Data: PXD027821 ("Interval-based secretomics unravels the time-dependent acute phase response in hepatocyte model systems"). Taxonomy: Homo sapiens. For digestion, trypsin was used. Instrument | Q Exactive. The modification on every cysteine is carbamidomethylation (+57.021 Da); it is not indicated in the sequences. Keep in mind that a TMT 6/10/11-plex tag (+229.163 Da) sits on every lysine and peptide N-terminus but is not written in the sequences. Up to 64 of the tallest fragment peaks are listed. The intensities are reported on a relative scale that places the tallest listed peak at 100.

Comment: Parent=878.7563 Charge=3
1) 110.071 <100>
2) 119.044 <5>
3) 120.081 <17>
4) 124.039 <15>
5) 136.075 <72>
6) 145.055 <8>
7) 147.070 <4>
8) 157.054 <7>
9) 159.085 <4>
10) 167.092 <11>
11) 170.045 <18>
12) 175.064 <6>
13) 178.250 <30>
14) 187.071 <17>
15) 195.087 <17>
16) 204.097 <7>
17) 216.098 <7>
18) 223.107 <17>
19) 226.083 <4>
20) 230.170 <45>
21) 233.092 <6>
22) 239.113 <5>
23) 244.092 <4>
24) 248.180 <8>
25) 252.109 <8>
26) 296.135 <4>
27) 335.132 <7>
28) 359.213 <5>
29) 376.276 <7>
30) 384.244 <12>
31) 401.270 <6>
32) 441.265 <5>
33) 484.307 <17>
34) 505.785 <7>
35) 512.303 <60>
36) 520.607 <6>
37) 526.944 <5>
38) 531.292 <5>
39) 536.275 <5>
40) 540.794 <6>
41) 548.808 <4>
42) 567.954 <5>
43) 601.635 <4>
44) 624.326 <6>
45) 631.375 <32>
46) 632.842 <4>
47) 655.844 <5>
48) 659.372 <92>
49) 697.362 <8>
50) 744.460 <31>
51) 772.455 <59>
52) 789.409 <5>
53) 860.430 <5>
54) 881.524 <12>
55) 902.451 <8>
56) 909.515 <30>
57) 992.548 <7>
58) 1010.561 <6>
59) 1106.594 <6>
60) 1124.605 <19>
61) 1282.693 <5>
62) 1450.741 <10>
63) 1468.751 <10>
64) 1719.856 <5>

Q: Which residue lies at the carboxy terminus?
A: It is alanine (A).

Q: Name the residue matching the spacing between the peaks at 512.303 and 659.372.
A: That is a gap of 147.069, so it matches phenylalanine (F) (residue mass 147.068).

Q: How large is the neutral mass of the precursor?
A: A neutral mass of 2633.247 Da follows from (m/z − 1.00728) × 3.

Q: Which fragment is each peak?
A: 204.097 y2, 384.244 b2, 512.303 b3, 659.372 b4, 772.455 b5, 909.515 b6, 1010.561 b7, 505.785 b7²⁺, 1124.605 b8, 655.844 b9²⁺, 1468.751 b11, 1719.856 b14, 860.430 b14²⁺, 187.071 y2-NH3, 992.548 b7-H2O, 1106.594 b8-H2O, 697.362 b10-H2O²⁺, 1450.741 b11-H2O, 484.307 a3, 631.375 a4, 744.460 a5, 881.524 a6, 167.092 internal GH-CO, 195.087 internal GH, 216.098 internal TN, 239.113 internal HT, 252.109 internal GHG, 296.135 internal TGH, 110.071 imm. H, 120.081 imm. F, 136.075 imm. Y, 230.170 tag ion

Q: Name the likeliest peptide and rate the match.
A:
#1 PGQFIHTNWTGHGGTVSSSSYNA (almost certain)

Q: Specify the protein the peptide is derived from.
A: 6-phosphogluconate dehydrogenase, decarboxylating (PGD, P52209), residues 461 to 483.

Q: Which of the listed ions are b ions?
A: b2, b3, b4, b5, b6, b7, b8, b9, b11 and b14.

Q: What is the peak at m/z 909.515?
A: At m/z 909.515: b6, corresponding to the first 6 residues (PGQFIH), charge 1+.